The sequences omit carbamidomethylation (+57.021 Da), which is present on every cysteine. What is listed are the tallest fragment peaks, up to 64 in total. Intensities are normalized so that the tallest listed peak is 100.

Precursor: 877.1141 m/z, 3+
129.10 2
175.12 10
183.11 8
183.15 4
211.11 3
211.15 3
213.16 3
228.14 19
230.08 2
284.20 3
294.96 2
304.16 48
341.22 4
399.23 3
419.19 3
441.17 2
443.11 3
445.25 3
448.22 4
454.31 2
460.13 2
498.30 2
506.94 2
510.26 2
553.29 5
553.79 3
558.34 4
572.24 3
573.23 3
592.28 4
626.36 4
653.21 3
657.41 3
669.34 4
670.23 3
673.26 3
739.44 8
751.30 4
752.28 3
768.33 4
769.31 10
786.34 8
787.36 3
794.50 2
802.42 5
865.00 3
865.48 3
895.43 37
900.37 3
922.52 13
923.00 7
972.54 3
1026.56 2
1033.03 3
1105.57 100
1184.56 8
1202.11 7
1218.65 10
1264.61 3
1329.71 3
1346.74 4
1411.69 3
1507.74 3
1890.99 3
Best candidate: LNN(deam)DDNVDGLLVQLPLPEHIDER
Assignment confidence: likely, 80%
Competing matches: LNNDDN(deam)VDGLLVQLPLPEHIDER - unlikely, 15%
The doubt is over which residue is modified.
Organism: Homo sapiens
Peak assignments under the best match:
175.12: y1
304.16: y2
419.19: y3
669.34: y5
895.43: y7
448.22: y7²⁺
1105.57: y9
553.29: y9²⁺
1218.65: y10
1346.74: y11
865.00: y15²⁺
922.52: y16²⁺
228.14: b2
573.23: b5
786.34: b7
1184.56: b11
1411.69: b13
1329.71: y11-NH3
211.11: b2-NH3
441.17: b4-NH3
670.23: b6-NH3
768.33: b7-H2O
769.31: b7-NH3
1507.74: b14-NH3
183.15: int(LP-CO)
211.15: int(LP)
213.16: int(LV)
230.08: int(NN(deam))
284.20: int(GLL)
341.22: int(LVQ)
399.23: int(DGLL)
454.31: int(LLVQ)
460.13: int(NN(deam)DD)
592.28: int(PEHID)

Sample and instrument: Organism of origin: Homo sapiens. The protease used was trypsin. Fragmentation type: HCD.